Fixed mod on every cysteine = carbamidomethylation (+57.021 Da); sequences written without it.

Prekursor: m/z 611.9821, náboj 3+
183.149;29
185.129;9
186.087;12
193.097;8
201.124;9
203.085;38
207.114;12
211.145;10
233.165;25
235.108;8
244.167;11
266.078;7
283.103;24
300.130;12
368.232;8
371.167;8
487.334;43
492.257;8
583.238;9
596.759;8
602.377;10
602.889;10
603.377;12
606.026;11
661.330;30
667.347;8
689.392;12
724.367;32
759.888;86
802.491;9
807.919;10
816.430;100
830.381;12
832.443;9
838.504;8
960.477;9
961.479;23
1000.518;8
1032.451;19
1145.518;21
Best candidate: AMLANMRDELSDALKR
Chance of being right: 0.90
PTMs: none; Molecular formula: C75H132N24O25S2; Monoisotopic mass: 1832.9237 Da; Mass error: +0.4 ppm; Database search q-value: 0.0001; Residues the ladder does not order: A1-M2, M6-E9, S11-D12, A13-R16
Peak assignments:
m/z 185.13: LA internal
m/z 186.09: AN internal
m/z 201.12: LS internal
m/z 203.09: b2
m/z 244.17: y4 2+
m/z 487.33: y4
m/z 667.35: y11 2+
m/z 689.39: y6
m/z 724.37: y12 2+
m/z 759.89: y13 2+
m/z 807.92: y14-NH3 2+
m/z 816.43: y14 2+
m/z 1032.45: b9

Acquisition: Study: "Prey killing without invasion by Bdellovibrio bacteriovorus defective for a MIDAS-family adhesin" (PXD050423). Conditions of this sample: organism: Escherichia coli prey with Bdellovibrio bacteriovorus predator; strain: B. bacteriovorus HD100 Δbd0875 on E. coli S17-1; material: empty bdelloplasts enriched by Percoll gradient; genotype: predator deletion of bd0875 (MIDAS adhesin). The digestion used trypsin. Fragmentation was carried out by HCD, with Q Exactive as the instrument.